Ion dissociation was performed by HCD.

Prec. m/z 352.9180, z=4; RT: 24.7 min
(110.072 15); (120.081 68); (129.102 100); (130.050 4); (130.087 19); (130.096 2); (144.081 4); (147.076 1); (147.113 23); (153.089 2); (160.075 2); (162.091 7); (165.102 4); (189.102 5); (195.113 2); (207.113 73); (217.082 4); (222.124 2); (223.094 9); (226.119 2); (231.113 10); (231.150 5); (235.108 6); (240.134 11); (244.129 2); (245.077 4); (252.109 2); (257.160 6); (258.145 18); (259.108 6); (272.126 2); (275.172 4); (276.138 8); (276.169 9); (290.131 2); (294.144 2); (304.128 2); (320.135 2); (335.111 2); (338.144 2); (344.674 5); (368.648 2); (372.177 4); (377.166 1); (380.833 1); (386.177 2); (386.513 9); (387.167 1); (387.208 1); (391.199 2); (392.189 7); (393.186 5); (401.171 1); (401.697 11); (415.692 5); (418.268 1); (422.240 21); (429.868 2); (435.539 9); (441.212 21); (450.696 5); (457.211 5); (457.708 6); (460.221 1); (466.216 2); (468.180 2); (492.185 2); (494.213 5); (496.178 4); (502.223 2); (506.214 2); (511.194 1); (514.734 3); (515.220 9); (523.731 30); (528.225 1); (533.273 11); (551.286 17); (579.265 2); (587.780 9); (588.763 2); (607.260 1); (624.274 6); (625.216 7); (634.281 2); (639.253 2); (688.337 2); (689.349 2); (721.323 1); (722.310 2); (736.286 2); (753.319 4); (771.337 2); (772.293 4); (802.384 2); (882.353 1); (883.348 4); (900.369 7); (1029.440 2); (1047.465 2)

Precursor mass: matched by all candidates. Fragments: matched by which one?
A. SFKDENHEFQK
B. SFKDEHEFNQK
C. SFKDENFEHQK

The peptide is SFKDENHEFQK (A).

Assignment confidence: 99%
Fragment assignments: 147.113 y1 +K, 275.172 y2 +Q, 422.240 y3 +F, 551.286 y4 +E, 688.337 y5 +H, 344.674 y5++, 802.384 y6 +N, 401.697 y6++, 466.216 y7++ +E, 523.731 y8++ +D, 587.780 y9++ +K, 392.189 y9+++, 441.212 y10+++ +F, 235.108 b2 +SF, 721.323 b6, 494.213 b8++ +HE, 129.102 y1-H2O, 130.087 y1-NH3, 257.160 y2-H2O, 258.145 y2-NH3, 533.273 y4-H2O, 393.186 y6-NH3++, 457.211 y7-H2O++, 457.708 y7-NH3++, 1029.440 y8-NH3, 515.220 y8-NH3++, 579.265 y9-NH3++, 460.221 b4-H2O, 207.113 a2, 217.082 internal DE-CO, 244.129 internal KD, 245.077 internal DE, 252.109 internal NH, 276.169 internal FK, 391.199 internal FKD, 496.178 internal DENH, 110.072 Imm-H, 120.081 Imm-F